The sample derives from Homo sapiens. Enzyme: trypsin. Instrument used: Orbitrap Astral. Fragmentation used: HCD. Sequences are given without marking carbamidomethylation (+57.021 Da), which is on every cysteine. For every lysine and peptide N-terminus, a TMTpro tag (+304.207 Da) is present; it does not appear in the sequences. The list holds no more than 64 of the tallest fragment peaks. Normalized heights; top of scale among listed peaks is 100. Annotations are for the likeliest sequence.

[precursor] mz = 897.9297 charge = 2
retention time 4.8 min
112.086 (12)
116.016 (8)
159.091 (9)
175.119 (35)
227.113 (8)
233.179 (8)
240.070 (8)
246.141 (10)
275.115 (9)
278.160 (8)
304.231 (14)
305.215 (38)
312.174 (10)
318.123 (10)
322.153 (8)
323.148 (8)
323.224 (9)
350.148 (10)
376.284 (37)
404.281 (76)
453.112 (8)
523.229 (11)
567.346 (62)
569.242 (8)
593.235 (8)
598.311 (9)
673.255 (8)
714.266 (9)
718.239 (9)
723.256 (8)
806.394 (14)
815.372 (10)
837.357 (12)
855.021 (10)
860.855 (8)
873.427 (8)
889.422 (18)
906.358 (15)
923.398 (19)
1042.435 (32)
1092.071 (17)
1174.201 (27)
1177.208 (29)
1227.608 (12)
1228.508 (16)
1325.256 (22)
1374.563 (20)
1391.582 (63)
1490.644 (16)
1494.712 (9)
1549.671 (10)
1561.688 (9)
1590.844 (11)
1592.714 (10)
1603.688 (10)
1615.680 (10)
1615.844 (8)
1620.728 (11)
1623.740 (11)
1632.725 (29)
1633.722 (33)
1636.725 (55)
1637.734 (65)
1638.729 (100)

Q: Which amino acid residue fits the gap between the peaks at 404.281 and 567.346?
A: Gap of 163.065 observed, consistent with residue mass 163.063 for tyrosine (Y).

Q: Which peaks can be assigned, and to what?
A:
112.086	imm R-NH3
159.091	imm W
175.119	y1
305.215	whole tag
318.123	y2-NH3
376.284	a1
404.281	b1
523.229	y4
567.346	b2
889.422	p-NH3++
1042.435	y8
1228.508	y9
1374.563	y10-NH3
1391.582	y10
1620.728	b10

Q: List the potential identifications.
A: VYWNYQNSTCR
Est. probability: 0.99
Other possibilities: none close